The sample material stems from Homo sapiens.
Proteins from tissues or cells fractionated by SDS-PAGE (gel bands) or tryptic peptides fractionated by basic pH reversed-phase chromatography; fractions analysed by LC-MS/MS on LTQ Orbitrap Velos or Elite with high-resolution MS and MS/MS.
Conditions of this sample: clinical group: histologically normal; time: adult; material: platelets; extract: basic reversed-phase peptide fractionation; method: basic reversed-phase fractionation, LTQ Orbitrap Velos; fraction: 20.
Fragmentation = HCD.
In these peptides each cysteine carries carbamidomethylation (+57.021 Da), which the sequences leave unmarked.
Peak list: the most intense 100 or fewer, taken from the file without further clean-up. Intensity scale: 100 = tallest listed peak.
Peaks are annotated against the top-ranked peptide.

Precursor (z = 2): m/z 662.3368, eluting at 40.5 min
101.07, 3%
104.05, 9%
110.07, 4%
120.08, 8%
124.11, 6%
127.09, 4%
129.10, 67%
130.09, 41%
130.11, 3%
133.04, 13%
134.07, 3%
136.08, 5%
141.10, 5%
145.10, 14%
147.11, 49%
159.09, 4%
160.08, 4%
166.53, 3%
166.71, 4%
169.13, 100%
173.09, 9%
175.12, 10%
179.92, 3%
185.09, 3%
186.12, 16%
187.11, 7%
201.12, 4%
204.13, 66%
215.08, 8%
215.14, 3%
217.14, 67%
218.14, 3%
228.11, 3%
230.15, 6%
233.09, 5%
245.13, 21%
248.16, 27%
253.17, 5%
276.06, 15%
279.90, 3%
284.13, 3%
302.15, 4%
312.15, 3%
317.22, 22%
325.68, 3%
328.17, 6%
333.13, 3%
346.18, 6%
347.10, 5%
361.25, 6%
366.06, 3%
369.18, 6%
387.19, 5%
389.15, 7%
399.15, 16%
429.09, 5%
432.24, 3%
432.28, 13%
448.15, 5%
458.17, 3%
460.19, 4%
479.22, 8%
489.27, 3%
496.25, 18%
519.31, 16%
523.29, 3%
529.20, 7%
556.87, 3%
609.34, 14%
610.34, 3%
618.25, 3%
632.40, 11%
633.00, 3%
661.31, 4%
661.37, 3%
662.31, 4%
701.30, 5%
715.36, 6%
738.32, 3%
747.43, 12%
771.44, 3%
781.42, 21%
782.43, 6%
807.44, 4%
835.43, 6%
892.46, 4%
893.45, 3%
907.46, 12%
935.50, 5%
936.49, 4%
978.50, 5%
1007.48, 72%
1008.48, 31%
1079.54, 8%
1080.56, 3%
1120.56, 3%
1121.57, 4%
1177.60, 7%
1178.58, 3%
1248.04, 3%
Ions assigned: 147.11 y1, 248.16 y2, 361.25 y3, 432.28 y4, 519.31 y5, 632.40 y6, 747.43 y7, 907.46 y8, 978.50 y9, 1079.54 y10, 245.13 b2, 346.18 b3, 129.10 y1-H2O, 130.09 y1-NH3, 230.15 y2-H2O, 328.17 b3-H2O, 217.14 a2, 347.10 internal ACD, 387.19 internal DLSA, 389.15 internal CDL, 448.15 internal TACD, 460.19 internal ACDL, 104.05 imm M, 133.04 imm C(cam), 130.11 y1-H2O iso1, 218.14 a2 iso1
Leading candidate: LMTACDLSAITK (confidence 0.99)
Molecular formula: C55H98N14O19S2 | Error: +1.2 ppm | Share of listed intensity explained: 39% | Protein match: cGMP-specific 3',5'-cyclic phosphodiesterase (PDE5A, O76074) | Species: Homo sapiens